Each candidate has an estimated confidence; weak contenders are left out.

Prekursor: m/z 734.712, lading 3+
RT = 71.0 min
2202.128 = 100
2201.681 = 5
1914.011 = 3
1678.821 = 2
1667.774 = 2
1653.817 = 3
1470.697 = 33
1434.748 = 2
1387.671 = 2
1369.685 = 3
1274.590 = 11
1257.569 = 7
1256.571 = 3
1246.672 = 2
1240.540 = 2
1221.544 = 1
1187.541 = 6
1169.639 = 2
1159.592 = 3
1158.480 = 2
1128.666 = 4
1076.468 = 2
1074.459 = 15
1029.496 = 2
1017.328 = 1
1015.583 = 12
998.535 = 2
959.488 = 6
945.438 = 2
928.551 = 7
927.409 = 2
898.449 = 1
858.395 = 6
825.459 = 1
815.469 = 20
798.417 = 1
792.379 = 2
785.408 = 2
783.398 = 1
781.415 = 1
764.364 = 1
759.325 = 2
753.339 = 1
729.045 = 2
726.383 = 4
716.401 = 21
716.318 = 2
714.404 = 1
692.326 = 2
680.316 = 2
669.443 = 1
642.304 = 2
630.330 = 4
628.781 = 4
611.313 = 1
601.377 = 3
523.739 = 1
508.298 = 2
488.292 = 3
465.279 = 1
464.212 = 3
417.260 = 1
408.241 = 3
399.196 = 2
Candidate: TGEADREVSEISIVDIANKR
P(correct): 99%
Formula: C91H156N28O35 | Monoisotopic mass: 2201.1288 Da | Share of listed intensity explained: 69% | Backbone bonds with an ion: 11 of 19 | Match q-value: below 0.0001 | Precursor neutral mass: 2201.114 Da
Ion assignments:
m/z 408.241: y7²⁺
m/z 417.260: y3
m/z 464.212: b9-H2O²⁺
m/z 488.292: y4
m/z 508.298: y9²⁺
m/z 601.377: y5
m/z 628.781: b12-H2O²⁺
m/z 716.401: y6
m/z 729.045: prec-NH3³⁺
m/z 759.325: b7
m/z 792.379: b15-H2O²⁺
m/z 815.469: y7
m/z 858.395: b8
m/z 927.409: b9-H2O
m/z 928.551: y8
m/z 945.438: b9
m/z 1015.583: y9
m/z 1074.459: b10
m/z 1128.666: y10
m/z 1187.541: b11
m/z 1256.571: b12-H2O
m/z 1257.569: b12-NH3
m/z 1274.590: b12
m/z 1369.685: b13-H2O
m/z 1387.671: b13
m/z 2202.128: prec

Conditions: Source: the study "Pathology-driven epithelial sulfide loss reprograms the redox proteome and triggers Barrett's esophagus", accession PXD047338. Taxonomy: Homo sapiens. Conditions of this sample: material: esophageal biopsy. Enzyme: trypsin. Note that the instrument was timsTOF Pro 2.